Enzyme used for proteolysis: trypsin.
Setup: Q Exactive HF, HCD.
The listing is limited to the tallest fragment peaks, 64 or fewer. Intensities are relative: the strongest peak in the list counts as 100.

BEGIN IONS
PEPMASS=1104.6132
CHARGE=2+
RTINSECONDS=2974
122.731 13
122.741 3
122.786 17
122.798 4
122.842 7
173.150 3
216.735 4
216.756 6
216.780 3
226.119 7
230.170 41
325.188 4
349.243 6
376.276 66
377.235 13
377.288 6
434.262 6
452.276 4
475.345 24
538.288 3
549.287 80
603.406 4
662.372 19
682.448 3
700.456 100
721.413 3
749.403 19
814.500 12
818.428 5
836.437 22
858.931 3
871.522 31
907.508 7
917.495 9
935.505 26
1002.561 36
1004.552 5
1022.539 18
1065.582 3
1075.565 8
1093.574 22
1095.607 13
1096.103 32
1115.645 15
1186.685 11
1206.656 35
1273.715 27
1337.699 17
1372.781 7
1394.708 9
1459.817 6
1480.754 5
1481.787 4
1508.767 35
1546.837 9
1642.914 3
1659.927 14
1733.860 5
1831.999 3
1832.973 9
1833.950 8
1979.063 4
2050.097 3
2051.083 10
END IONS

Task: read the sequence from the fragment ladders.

Given a precursor m/z of 1104.6132 and a charge of 2+, the neutral mass equals 2207.212 Da.

y ions read from the C-terminal end; the starting point is water plus a proton (19.018):
y1 376.276: +357.258 = K(+229.16)
y2 475.345: +99.069 = V
y3 603.406: +128.061 = Q
y4 700.456: +97.050 = P
y5 814.500: +114.044 = N
y6 871.522: +57.022 = G
y7 1002.561: +131.039 = M
y8 1115.645: +113.084 = L/I
y9 1186.685: +71.040 = A
y10 1273.715: +87.030 = S
y11 1372.781: +99.066 = V
y12 1459.817: +87.036 = S
y13 1546.837: +87.020 = S
y14 1659.927: +113.090 = L/I
Beyond the last y ion, up to the whole peptide (MH+): 548.29 = an unread stretch

b ladder, starting at 1.007 for a proton, read from the N-terminus:
b1 377.235: +376.228 = F with the terminal +229.16
b2 434.262: +57.027 = G
b3 549.287: +115.025 = D
b4 662.372: +113.085 = L/I
b5 749.403: +87.031 = S
b6 836.437: +87.034 = S
b7 935.505: +99.068 = V
b8 1022.539: +87.034 = S
b9 1093.574: +71.035 = A
b10 1206.656: +113.082 = L/I
b11 1337.699: +131.043 = M
b13 1508.767: +171.068 = possibly G + N (order not shown)
b15 1733.860: +225.093 = possibly P + Q (order not shown)
From the last b ion to the whole peptide (MH+, less water): 456.35 = an unread stretch

It matches (+229.16)-FGDLSSVSAIMGNPQVK(+229.16), which is 2207.203 Da by calculation. The mass differences alone cannot distinguish L from I.

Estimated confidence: 99%
Explained peaks: 376.276 = y1, 475.345 = y2, 603.406 = y3, 700.456 = y4, 814.500 = y5, 871.522 = y6, 1002.561 = y7, 1115.645 = y8, 1186.685 = y9, 1273.715 = y10, 1372.781 = y11, 1459.817 = y12, 1546.837 = y13, 1659.927 = y14, 377.235 = b1, 434.262 = b2, 549.287 = b3, 662.372 = b4, 749.403 = b5, 836.437 = b6, 935.505 = b7, 1022.539 = b8, 1093.574 = b9, 1206.656 = b10, 1337.699 = b11, 1508.767 = b13, 1733.860 = b15, 682.448 = y4-H2O, 721.413 = y12-H2O++, 1642.914 = y14-NH3, 818.428 = b6-H2O, 917.495 = b7-H2O, 1075.565 = b9-H2O, 349.243 = a1, 907.508 = a7, 1065.582 = a9, 1095.607 = precursor-H2O++, 1096.103 = precursor-NH3++, 226.119 = int. PQ, 325.188 = int. PQV, 230.170 = whole tag